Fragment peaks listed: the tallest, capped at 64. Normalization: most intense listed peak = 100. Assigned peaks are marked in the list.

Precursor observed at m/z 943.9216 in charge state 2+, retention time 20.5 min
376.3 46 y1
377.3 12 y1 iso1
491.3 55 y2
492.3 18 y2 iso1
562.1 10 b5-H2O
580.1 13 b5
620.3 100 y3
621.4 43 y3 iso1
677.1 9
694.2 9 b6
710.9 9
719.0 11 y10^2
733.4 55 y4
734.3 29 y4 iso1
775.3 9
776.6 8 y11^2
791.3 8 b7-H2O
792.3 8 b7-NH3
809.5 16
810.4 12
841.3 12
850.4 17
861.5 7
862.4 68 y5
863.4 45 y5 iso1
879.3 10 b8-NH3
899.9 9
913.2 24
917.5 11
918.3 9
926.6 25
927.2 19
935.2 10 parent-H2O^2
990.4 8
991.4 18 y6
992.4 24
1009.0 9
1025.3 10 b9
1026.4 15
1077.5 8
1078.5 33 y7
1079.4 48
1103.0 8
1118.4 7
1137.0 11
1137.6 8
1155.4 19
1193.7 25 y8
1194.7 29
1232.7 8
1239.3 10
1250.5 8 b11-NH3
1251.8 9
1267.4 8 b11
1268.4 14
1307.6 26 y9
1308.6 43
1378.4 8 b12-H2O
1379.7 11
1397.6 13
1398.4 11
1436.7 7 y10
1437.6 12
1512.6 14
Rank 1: TSFDENDSEELEDK(tmt)
Reliability: 99%
PTMs: a TMT 6/10/11-plex tag on K14
Mass error: +1.0 ppm
Bonds covered: 11 of 13
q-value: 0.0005
Protein match: Eukaryotic translation initiation factor 5B (Eif5b, Q05D44)
Location: 107-120

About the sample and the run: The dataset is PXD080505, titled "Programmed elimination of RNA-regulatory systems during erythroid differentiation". The study's record names Homo sapiens and Mus musculus. Conditions of this sample: material: sorted blood reticulocytes; method: TMT multiplexed, SPS-MS3 with FAIMS; fraction: BPRP fraction 01. The peptides result from digestion with trypsin. Fragmentation was done with CID. The fragment scans are low resolution (about ±0.5 m/z).